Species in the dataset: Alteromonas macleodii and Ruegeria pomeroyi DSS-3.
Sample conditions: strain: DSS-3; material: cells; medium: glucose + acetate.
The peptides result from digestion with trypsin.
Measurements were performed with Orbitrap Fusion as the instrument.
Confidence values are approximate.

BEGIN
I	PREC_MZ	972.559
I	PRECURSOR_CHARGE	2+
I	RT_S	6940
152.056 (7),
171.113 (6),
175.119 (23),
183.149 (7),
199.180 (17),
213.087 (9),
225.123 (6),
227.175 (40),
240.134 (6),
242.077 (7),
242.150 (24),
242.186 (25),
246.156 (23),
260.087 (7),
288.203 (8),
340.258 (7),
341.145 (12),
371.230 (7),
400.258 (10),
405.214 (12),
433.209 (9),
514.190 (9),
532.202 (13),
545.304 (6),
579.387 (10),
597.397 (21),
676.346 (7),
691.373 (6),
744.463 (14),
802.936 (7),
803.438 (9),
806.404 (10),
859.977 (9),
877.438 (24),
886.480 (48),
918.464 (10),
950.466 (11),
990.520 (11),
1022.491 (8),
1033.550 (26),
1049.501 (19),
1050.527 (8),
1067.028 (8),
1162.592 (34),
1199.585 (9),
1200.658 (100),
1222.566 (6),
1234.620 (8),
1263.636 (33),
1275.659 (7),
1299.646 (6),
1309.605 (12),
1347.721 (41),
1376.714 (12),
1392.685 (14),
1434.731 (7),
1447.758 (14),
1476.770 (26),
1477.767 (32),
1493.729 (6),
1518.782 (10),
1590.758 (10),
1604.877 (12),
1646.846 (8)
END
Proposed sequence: LIIKEFPILGEASLASSR - 99%
PTMs: none; Elemental formula: C89H150N22O26; Theoretical neutral mass: 1943.1092 Da; Share of listed intensity explained: 43%; Cleavages seen: 9 of 17; Source protein: 27 kDa outer membrane protein, putative (SPO2591, Q5LQA2); Position in protein: 129-146; Neutral mass: 1943.103 Da; Order not shown by the fragments: P7-I8, G10-E11, A12-S17
Explained peaks: [(175.119, "y1"), (691.373, "y7"), (877.438, "y9"), (990.520, "y10"), (1200.658, "y12"), (1347.721, "y13"), (1476.770, "y14"), (1604.877, "y15"), (802.936, "y15^2"), (227.175, "b2"), (340.258, "b3"), (597.397, "b5"), (744.463, "b6"), (579.387, "b5-H2O"), (199.180, "a2"), (371.230, "int. IKE"), (405.214, "int. KEF"), (803.438, "y15^2 M+1"), (1477.767, "y14 M+1")]